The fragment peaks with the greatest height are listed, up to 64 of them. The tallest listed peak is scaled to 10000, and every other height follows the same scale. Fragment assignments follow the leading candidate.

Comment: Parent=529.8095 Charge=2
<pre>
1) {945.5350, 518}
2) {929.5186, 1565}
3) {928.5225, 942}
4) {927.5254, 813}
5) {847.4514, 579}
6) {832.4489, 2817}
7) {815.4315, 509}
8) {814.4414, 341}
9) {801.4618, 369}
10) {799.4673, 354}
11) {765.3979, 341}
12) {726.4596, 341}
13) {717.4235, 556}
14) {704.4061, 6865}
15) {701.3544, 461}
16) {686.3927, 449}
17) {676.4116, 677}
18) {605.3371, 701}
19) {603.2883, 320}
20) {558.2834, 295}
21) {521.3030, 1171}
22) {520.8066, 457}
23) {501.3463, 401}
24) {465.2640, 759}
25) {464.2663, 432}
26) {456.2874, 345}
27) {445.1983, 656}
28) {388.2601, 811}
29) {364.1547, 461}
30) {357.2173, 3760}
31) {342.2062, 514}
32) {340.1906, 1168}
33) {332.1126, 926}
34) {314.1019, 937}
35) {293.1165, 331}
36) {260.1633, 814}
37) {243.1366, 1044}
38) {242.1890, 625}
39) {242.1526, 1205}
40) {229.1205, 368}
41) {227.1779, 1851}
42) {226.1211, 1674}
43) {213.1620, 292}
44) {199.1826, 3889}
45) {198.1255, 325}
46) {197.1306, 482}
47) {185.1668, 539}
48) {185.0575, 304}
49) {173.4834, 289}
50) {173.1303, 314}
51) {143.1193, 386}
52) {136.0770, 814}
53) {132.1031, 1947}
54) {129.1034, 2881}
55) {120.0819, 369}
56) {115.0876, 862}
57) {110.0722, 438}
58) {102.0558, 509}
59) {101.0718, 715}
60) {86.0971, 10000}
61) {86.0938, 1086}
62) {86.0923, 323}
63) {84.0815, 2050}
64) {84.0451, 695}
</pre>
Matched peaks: 84.0451 [imm E-H2O], 84.0815 [imm K-NH3], 86.0971 [imm L/I], 101.0718 [imm Q], 102.0558 [imm E], 132.1031 [y1], 199.1826 [a2], 227.1779 [b2], 229.1205 [int(LD)], 242.1526 [y2-H2O], 242.1890 [int(LK)], 243.1366 [y2-NH3], 260.1633 [y2], 314.1019 [int(DSE-H2O)], 332.1126 [int(DSE)], 342.2062 [b3], 388.2601 [y3], 445.1983 [int(LDSE)], 464.2663 [b8(2+)], 501.3463 [y4], 520.8066 [p-H2O(2+)], 521.3030 [p-NH3(2+)], 558.2834 [b5], 717.4235 [y6], 799.4673 [b7], 814.4414 [y7-H2O], 815.4315 [y7-NH3], 832.4489 [y7], 927.5254 [b8], 928.5225 [b8 iso1], 945.5350 [y8]
Interpretation: LLDSELKQI
Conf.: confident, 99%
Modifications: none | Molecular formula: C47H83N11O16 | Mass error: +2.4 ppm | Explained intensity: 56% | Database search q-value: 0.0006 | Taxon: Homo sapiens | Observed mass: 1057.604 Da | Order taken from the database: S4-E5

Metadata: Species of origin: Homo sapiens. Conditions of this sample: run type: fraction series; strain: SK-N-MC expressing HLA-A*02:01; material: cells; health: Ewing sarcoma; treatment: interferon gamma; dose: 100 IU/mL; time: 24 h; extract: HLA class I peptides (bb7.2 immunoprecipitation); fraction: 1. No protease digestion was performed before the peptides were measured. Note that the data were acquired on Orbitrap Fusion with HCD fragmentation.